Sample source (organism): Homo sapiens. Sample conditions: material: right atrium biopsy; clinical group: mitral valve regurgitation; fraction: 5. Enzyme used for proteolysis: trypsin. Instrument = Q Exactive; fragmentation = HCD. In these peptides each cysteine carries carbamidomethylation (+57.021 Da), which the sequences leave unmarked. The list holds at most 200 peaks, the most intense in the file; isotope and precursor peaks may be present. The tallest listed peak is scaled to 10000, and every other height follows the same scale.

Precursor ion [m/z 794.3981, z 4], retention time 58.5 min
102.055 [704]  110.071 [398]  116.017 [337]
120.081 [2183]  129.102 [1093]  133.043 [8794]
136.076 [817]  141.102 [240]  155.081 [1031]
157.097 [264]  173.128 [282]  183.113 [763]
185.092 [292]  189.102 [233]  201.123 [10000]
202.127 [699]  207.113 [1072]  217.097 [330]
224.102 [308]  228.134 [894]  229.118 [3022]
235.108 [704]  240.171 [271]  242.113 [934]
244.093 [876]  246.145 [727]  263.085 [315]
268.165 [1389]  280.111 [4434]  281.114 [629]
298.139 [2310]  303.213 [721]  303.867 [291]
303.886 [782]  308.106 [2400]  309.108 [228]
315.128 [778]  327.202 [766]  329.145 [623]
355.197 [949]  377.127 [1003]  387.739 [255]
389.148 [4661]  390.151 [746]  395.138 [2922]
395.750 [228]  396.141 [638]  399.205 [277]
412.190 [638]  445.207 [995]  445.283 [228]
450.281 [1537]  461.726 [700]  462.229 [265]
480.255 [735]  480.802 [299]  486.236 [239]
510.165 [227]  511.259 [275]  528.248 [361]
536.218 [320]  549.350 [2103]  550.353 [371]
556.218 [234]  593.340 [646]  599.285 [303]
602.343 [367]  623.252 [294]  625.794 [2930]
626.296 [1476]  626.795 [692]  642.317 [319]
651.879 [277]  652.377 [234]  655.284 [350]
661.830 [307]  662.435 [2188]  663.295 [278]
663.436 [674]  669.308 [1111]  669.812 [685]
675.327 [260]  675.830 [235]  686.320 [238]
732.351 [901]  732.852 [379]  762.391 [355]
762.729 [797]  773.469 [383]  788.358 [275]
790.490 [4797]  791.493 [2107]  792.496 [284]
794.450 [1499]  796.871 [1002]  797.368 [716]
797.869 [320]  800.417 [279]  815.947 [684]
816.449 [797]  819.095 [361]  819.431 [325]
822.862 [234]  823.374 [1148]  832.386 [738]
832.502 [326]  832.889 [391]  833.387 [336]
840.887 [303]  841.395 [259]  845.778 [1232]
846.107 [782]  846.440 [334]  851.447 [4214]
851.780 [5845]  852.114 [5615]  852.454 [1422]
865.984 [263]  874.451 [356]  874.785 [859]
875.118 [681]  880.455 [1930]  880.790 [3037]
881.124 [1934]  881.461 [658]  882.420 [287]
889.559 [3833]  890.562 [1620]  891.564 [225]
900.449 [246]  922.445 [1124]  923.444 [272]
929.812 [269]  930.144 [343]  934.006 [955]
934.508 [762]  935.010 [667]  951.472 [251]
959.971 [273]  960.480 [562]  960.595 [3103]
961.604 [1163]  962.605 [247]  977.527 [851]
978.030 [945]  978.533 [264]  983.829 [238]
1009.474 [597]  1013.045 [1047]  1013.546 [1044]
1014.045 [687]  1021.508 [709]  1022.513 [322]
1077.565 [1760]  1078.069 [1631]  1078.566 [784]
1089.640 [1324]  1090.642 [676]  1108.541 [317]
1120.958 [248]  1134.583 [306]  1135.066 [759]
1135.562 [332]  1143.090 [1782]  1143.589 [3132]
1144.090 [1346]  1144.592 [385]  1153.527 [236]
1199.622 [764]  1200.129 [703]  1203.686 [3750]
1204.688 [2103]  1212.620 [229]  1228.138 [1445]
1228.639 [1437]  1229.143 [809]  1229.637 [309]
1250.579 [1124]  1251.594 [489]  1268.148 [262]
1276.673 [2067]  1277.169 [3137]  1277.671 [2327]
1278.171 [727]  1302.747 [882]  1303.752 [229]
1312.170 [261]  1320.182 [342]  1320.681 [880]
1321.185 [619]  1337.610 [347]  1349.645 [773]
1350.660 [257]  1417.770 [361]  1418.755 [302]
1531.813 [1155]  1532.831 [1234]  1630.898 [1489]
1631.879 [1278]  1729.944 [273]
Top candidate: DLCFSPGLMEASHVVNDVNEAVQLVFRK (confident)
Formula: C139H220N38O43S2
Calculated monoisotopic mass: 3173.5638 Da
Precursor error: -0.2 ppm
Explained intensity: 77%
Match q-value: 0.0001
Protein's organism: Homo sapiens
Annotation: immonium E at 102.06 | immonium H at 110.07 | immonium F at 120.08 | y1-H2O at 129.10 | immonium C(cam) at 133.04 | internal PG at 155.08 | internal SP-CO at 157.10 | internal SP at 185.09 | a2 at 201.12 | a2 iso1 at 202.13 | internal FS-CO at 207.11 | internal FS-H2O at 217.10 | internal SPG-H2O at 224.10 | internal VQ at 228.13 | b2 at 229.12 | internal FS at 235.11 | internal SPG at 242.11 | internal NE at 244.09 | internal PGL at 268.17 | internal CF-CO at 280.11 | internal CF-CO iso1 at 281.11 | y2 at 303.21 | internal CF at 308.11 | internal CF iso1 at 309.11 | internal NEA at 315.13 | internal VND at 329.15 | internal SPGL at 355.20 | internal CFS-H2O at 377.13 | b3 at 389.15 | b3 iso1 at 390.15 | internal CFS at 395.14 | y6²⁺ at 395.75 | internal CFS iso1 at 396.14 | internal PGLM at 399.21 | internal LMEA at 445.21 | y7²⁺ at 445.28 | y3 at 450.28 | y8²⁺ at 480.80 | internal PGLME at 528.25 | b4 at 536.22 | y4 at 549.35 | y4 iso1 at 550.35 | y10-H2O²⁺ at 593.34 | internal PGLMEA at 599.29 | y10²⁺ at 602.34 | b5 at 623.25 | y11²⁺ at 651.88 | y11²⁺ iso1 at 652.38 | y5 at 662.44 | y5 iso1 at 663.44 | y20³⁺ at 762.39 | y20³⁺ iso1 at 762.73 | y6-NH3 at 773.47 | y6 at 790.49 | y6 iso1 at 791.49 | y6 iso2 at 792.50 | y14²⁺ at 815.95 | y14²⁺ iso1 at 816.45 | y22³⁺ at 819.10 | y22³⁺ iso1 at 819.43 | y23³⁺ at 851.45 | y23³⁺ iso1 at 851.78 | y23³⁺ iso2 at 852.11 | y23³⁺ iso3 at 852.45 | y24³⁺ at 880.46 | y24³⁺ iso1 at 880.79 | y24³⁺ iso2 at 881.12 | y24³⁺ iso3 at 881.46 | y7 at 889.56 | y7 iso1 at 890.56 | y7 iso2 at 891.56 | y16²⁺ at 934.01 | y16²⁺ iso1 at 934.51 | y16²⁺ iso2 at 935.01 | y8 at 960.60 | y8 iso1 at 961.60 | y8 iso2 at 962.61 | y17²⁺ at 977.53 | y17²⁺ iso1 at 978.03 | y17²⁺ iso2 at 978.53 | y18²⁺ at 1013.05 | y18²⁺ iso1 at 1013.55 | y18²⁺ iso2 at 1014.05 | y19²⁺ at 1077.57 | y19²⁺ iso1 at 1078.07 | y19²⁺ iso2 at 1078.57 | y9 at 1089.64 | y9 iso1 at 1090.64 | y20-NH3²⁺ at 1134.58 | y20²⁺ at 1143.09 | y20²⁺ iso1 at 1143.59 | y20²⁺ iso2 at 1144.09 | y20²⁺ iso3 at 1144.59 | y21²⁺ at 1199.62 | y21²⁺ iso1 at 1200.13 | y10 at 1203.69 | y10 iso1 at 1204.69 | y22²⁺ at 1228.14 | y22²⁺ iso1 at 1228.64 | y22²⁺ iso2 at 1229.14 | y22²⁺ iso3 at 1229.64 | y23-NH3²⁺ at 1268.15 | y23²⁺ at 1276.67 | y23²⁺ iso1 at 1277.17 | y23²⁺ iso2 at 1277.67 | y23²⁺ iso3 at 1278.17 | y11 at 1302.75 | y11 iso1 at 1303.75 | y24²⁺ at 1320.18 | y24²⁺ iso1 at 1320.68 | y24²⁺ iso2 at 1321.19 | y12 at 1417.77 | y13 at 1531.81 | y14 at 1630.90 | y15 at 1729.94